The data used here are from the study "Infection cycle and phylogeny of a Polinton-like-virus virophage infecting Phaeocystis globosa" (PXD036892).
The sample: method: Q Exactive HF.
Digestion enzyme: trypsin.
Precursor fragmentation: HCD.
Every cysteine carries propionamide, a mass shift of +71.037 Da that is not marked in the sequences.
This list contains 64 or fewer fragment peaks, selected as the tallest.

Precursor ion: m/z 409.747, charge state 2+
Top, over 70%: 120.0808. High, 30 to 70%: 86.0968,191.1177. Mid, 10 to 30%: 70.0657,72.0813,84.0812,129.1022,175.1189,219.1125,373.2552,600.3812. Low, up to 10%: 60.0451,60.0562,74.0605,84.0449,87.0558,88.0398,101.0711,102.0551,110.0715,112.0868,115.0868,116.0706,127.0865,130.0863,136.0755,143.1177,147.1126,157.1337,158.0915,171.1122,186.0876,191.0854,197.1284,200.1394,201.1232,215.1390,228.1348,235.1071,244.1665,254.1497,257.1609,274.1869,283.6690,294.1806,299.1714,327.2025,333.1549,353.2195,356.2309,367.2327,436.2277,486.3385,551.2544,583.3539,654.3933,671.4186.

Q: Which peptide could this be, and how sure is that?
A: FANLVVR, probability 99%

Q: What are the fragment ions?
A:
72.0813 immonium V
86.0968 immonium L/I
87.0558 immonium N
112.0868 immonium R-NH3
120.0808 immonium F
158.0915 y1-NH3
175.1189 y1
186.0876 internal-AN
191.1177 a2
200.1394 internal-NL-CO
219.1125 b2
228.1348 internal-NL
257.1609 y2-NH3
274.1869 y2
299.1714 internal-ANL
327.2025 internal-NLV
333.1549 b3
356.2309 y3-NH3
373.2552 y3
486.3385 y4
583.3539 y5-NH3
600.3812 y5
654.3933 y6-NH3
671.4186 y6